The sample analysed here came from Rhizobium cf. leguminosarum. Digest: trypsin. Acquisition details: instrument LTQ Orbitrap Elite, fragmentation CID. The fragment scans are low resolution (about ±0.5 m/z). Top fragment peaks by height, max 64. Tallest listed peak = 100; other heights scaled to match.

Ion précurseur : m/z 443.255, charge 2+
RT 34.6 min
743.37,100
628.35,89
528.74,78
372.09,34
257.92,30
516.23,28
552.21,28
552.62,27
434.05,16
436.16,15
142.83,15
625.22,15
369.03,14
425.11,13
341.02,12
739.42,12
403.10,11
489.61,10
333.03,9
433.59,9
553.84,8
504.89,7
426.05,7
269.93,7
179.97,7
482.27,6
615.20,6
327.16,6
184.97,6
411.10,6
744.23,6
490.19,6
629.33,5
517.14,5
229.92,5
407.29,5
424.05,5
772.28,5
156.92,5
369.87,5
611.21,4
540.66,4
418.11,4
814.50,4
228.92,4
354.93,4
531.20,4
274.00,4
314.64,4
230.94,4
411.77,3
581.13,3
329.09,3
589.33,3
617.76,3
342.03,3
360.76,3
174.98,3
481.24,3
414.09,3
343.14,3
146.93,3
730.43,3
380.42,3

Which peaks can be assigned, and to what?
- y1+ +K, 146.93
- y5+, 531.20
- y6+ +P, 628.35
- y7+ +D, 743.37
- y7++, 372.09
- y8+ +A, 814.50
- b2+ +AA, 142.83
- b3+ +D, 257.92
- b8+, 739.42
- precursor-H2O++, 434.05
- y6+ isotope, 629.33
- y7+ isotope, 744.23

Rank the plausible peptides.
AADPLTGIK [firm, 99%]

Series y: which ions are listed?
y1, y5, y6, y7 and y8.